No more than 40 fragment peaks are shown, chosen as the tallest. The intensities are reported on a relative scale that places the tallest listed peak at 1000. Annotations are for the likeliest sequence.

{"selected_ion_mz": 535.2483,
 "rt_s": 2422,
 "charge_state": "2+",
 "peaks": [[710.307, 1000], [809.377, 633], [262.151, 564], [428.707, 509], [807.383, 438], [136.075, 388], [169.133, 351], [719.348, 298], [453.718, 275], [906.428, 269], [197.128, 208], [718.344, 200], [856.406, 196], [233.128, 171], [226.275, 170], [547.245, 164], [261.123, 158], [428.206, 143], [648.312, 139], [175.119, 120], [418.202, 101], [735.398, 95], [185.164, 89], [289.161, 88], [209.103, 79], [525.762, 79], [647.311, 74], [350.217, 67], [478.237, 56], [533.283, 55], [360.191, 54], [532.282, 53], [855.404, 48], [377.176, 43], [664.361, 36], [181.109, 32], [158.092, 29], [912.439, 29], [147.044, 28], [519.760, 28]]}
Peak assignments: 175.119 = y1+; 289.161 = y3+; 418.202 = y4+; 547.245 = y5+; 710.307 = y6+; 809.377 = y7+; 906.428 = y8+; 453.718 = y8++; 261.123 = b2+; 360.191 = b3+; 158.092 = y1-NH3+; 233.128 = a2+; 169.133 = internal PV-CO; 197.128 = internal PV; 136.075 = Y immonium
Peptide matches:
1. YPVYEEGGR (confidence 0.90)
Elemental formula: C48H68N12O16
Monoisotopic mass: 1068.4876 Da
Error: -5.2 ppm
Explained intensity: 53%
Bonds covered: 7 of 8
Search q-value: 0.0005
Organism: Chlamydomonas reinhardtii
Observed mass: 1068.482 Da
Order not fixed by the main ion series: none

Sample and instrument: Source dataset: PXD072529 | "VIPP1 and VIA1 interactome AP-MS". Organisms in this study: Synechocystis sp. PCC 6803 and Chlamydomonas reinhardtii. Sample details: extract: co-immunoprecipitation eluate, in-gel trypsin digest. Enzyme used for proteolysis: trypsin. Ion dissociation was performed by HCD.